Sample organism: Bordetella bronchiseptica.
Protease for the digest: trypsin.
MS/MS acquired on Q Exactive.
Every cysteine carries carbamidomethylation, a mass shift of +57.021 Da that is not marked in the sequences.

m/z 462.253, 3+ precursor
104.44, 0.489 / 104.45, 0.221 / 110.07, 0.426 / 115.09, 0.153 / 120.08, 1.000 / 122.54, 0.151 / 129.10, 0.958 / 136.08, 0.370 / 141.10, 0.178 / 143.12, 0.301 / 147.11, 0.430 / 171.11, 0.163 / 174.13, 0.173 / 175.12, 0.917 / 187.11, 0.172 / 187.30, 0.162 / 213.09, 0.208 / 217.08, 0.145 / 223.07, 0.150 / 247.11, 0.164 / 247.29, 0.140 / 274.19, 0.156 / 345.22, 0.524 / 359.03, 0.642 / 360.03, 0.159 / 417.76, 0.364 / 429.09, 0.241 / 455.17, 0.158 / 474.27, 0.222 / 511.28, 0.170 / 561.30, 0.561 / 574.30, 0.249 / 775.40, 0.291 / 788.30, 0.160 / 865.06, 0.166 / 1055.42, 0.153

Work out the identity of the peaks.
y1 at 175.12 | y3 at 345.22 | y4 at 474.27 | b5 at 511.28 | y5 at 561.30 | y7 at 775.40

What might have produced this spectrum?
KLPDGVDVSEGIR
Estimated probability: 0.99

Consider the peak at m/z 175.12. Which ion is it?
m/z: 175.12 | Ion: y1 | Description: the last residue (R), charge 1+